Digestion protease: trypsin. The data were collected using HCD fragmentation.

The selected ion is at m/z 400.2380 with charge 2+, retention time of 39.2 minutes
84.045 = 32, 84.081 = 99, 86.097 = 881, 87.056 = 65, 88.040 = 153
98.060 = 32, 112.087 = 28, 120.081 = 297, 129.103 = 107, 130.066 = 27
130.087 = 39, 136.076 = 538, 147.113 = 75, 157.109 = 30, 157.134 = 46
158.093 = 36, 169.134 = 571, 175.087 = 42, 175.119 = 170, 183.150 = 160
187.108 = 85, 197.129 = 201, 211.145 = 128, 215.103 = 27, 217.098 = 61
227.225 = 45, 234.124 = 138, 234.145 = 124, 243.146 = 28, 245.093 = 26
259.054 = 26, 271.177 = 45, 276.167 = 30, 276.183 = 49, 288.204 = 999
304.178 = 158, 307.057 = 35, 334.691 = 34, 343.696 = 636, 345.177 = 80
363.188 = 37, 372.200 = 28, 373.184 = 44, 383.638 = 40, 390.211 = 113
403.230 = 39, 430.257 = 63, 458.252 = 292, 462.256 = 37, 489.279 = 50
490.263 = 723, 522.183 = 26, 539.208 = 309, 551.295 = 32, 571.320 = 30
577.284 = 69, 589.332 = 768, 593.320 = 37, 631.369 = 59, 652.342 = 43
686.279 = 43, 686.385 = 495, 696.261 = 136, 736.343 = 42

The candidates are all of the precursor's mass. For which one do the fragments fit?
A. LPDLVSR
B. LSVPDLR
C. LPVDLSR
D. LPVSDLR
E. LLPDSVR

The answer is D. b and y ions that find a matching peak: 5 for A, 5 for B, 6 for C, 8 for D and 3 for E.

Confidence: 99%
Annotated peaks: 288.204 y2; 86.097 imm L/I; 589.332 y5; 490.263 y4; 343.696 y6 2+; 169.134 int(PV-CO); 686.385 y6; 197.129 int(PV); 175.119 y1; 183.150 a2; 88.040 imm D; 211.145 b2; 187.108 int(VS); 271.177 y2-NH3; 403.230 y3; 158.093 y1-NH3; 334.691 y6-H2O 2+; 571.320 y5-H2O; 157.109 y1-H2O; 112.087 imm R-NH3